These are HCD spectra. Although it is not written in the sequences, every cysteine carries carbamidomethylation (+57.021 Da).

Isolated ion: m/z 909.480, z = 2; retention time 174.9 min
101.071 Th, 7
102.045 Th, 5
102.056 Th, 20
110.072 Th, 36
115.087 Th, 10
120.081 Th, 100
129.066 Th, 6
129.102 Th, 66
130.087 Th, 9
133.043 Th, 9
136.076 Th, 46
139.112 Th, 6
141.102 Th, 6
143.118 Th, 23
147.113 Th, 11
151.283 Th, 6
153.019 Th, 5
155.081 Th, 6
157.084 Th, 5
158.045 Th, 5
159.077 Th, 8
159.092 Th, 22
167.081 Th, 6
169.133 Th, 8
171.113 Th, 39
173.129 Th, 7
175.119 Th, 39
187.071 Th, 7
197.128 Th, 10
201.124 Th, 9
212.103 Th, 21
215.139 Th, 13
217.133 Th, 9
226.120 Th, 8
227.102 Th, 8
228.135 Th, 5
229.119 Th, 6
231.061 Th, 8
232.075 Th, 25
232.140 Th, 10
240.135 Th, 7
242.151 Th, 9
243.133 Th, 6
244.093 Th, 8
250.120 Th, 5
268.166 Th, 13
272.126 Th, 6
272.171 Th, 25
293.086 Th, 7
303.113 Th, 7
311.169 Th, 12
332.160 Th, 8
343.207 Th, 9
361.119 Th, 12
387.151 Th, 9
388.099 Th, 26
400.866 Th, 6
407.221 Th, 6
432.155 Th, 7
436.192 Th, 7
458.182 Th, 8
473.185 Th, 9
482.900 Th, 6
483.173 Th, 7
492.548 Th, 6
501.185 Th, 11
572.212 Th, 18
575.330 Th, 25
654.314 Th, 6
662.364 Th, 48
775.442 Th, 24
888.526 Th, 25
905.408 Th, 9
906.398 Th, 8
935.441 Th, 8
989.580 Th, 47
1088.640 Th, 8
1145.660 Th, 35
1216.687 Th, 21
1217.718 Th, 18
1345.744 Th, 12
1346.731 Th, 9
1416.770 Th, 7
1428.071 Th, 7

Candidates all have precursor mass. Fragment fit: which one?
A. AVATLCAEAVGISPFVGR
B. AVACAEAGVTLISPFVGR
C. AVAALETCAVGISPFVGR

B fits best. The number of matched b and y ions is 7 for A, 14 for B and 7 for C.

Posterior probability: 0.99
Annotated peaks: imm E 102.056, imm F 120.081, imm C(cam) 133.043, a2 143.118, b2 171.113, y1 175.119, int(AGV) 228.135, y2 232.140, b3 242.151, int(AEA) 272.126, int(ACA) 303.113, int(SPF) 332.160, int(CAE) 361.119, int(ACAE) 432.155, y5 575.330, y6 662.364, y7 775.442, y8 888.526, y9 989.580, y10 1088.640, y11 1145.660, y12 1216.687, y13 1345.744, y14 1416.770